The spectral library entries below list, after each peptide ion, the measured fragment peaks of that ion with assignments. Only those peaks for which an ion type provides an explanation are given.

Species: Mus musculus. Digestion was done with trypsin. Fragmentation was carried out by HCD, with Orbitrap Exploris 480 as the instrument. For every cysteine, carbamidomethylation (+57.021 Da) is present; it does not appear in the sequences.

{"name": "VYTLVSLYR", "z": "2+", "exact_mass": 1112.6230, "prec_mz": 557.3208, "mzs": [136.076, 175.120, 235.144, 263.138, 321.158, 338.183, 346.179, 364.188, 451.267, 498.780, 538.299, 548.316, 637.367, 750.453, 851.500, 996.561, 1014.570], "intensities": [100, 23, 58, 25, 7, 10, 12, 14, 4, 11, 37, 6, 48, 34, 98, 5, 17], "label": ["imm(Y)", "y1", "a2", "b2", "y2-NH3", "y2", "b3-H2O", "b3", "y3", "y8-H2O++", "y4", "precursor-H2O++", "y5", "y6", "y7", "y8-H2O", "y8"]}
Assignment confidence: 99%